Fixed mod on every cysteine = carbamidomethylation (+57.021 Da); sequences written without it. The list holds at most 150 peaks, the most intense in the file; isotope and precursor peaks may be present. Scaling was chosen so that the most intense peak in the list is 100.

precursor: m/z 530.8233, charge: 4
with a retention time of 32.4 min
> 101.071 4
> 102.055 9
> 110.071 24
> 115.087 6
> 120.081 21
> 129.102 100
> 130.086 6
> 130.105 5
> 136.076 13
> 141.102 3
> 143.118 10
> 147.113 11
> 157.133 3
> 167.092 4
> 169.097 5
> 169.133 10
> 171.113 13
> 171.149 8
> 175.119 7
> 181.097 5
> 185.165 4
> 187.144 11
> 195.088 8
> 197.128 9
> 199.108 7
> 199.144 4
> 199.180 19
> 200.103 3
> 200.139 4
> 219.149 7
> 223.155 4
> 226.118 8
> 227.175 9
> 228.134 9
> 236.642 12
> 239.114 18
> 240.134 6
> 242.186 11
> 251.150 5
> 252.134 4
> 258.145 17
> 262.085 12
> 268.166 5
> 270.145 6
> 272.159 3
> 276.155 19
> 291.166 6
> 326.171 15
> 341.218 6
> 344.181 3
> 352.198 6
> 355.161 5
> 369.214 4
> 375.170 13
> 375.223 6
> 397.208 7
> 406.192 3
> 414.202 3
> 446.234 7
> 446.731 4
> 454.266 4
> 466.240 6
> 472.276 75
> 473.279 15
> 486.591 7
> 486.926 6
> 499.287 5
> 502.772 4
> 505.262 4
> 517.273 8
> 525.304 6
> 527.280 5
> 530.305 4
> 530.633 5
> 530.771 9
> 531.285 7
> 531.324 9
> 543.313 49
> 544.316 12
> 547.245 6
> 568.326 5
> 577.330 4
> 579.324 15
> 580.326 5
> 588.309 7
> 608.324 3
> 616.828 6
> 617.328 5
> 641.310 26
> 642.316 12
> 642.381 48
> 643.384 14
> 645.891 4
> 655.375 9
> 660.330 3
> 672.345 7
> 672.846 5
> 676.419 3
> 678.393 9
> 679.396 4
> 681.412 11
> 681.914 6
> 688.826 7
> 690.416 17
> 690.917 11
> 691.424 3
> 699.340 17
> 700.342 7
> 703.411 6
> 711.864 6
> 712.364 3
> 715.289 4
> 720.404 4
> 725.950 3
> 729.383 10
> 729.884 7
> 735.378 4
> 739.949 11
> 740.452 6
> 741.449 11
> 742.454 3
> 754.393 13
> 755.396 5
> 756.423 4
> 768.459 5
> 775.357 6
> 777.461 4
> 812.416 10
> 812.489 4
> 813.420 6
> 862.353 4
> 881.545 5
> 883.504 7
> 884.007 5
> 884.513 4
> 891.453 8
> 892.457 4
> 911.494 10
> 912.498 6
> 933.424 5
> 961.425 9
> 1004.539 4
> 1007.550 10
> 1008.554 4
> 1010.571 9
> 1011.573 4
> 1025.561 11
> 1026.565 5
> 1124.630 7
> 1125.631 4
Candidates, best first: {"ILKPGSTALKTPTAVVAPVEK": 0.99}
Molecular formula: C97H170N24O28; Explained intensity: 45%; Bonds covered: 12 of 20; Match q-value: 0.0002; Organism: Homo sapiens; Measured neutral mass: 2119.264 Da; Order taken from the database: P4-A8, K10-T13
Matched peaks: immonium E at 102.055 | y1-H2O at 129.102 | y1-NH3 at 130.086 | y1-H2O isotope at 130.105 | y1 at 147.113 | b3-H2O++ at 169.133 | a2 at 199.180 | b2 at 227.175 | y4++ at 236.642 | PTA-H2O internal at 252.134 | y2-H2O at 258.145 | VAP internal at 268.166 | PTA internal at 270.145 | y5++ at 272.159 | y2 at 276.155 | PVE internal at 326.171 | AVVA internal at 341.218 | PTAV internal at 369.214 | y3 at 375.223 | APVE internal at 397.208 | y4-H2O at 454.266 | y4 at 472.276 | y4 isotope at 473.279 | y5-H2O at 525.304 | PGSTAL internal at 527.280 | y5 at 543.313 | y5 isotope at 544.316 | y6 at 642.381 | y6 isotope at 643.384 | b13-H2O++ at 645.891 | b14-H2O++ at 681.412 | b14-H2O++ isotope at 681.914 | b14++ at 690.416 | b14++ isotope at 690.917 | b14++ 2nd isotope at 691.424 | b15++ at 739.949 | b15++ isotope at 740.452 | y7 at 741.449 | y7 isotope at 742.454 | b8 at 768.459 | y8 at 812.489 | b9 at 881.545 | y18++ at 883.504 | y18++ isotope at 884.007 | y18++ 2nd isotope at 884.513

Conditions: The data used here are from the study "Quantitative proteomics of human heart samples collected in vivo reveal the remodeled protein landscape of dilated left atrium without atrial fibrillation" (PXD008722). The sample was sourced from Homo sapiens. enzyme=trypsin. Fragmentation by HCD; spectra measured on Q Exactive.